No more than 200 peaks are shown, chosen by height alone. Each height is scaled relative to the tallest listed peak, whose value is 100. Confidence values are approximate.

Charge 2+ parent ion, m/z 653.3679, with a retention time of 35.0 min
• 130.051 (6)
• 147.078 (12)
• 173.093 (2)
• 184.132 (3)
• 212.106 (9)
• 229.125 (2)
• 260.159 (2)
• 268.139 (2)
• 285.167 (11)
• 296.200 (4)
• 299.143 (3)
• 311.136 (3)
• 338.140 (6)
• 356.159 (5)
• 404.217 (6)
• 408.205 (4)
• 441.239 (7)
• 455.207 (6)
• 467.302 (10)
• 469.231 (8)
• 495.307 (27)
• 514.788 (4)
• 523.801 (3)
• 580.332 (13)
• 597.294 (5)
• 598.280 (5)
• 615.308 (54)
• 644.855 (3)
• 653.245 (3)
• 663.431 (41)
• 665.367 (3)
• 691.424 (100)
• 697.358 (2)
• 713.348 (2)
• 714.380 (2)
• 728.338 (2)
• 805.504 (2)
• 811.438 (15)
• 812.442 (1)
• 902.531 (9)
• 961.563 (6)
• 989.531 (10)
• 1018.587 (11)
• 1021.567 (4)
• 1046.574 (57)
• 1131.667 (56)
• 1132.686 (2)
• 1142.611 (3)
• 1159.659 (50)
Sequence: AGRPIPVPNSGIQ 0.99
Mods: none
Elemental formula: C57H96N18O17
Explained intensity: 84%
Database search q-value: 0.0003
Precursor neutral mass: 1304.721 Da
Peptide ends: one end was not made by the enzyme
Matched peaks: 130.05 y1-NH3, 147.08 y1, 260.16 y2, 268.14 b3-NH3, 285.17 b3, 356.16 internal-PNSG, 404.22 y4, 495.31 b5, 514.79 b11-H2O^2, 523.80 b11^2, 580.33 b12^2, 597.29 y6-H2O, 598.28 y6-NH3, 615.31 y6, 644.86 precursor-NH3^2, 663.43 a7, 691.42 b7, 697.36 y7-NH3, 714.38 y7, 811.44 y8, 812.44 y8 13C, 902.53 b9, 1018.59 a11, 1021.57 y10, 1046.57 b11, 1131.67 a12, 1142.61 b12-NH3, 1159.66 b12

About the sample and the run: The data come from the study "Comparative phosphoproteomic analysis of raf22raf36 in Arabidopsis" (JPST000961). This one is from Arabidopsis thaliana. Proteins were proteolysed with trypsin. Note that the instrument was TripleTOF 5600.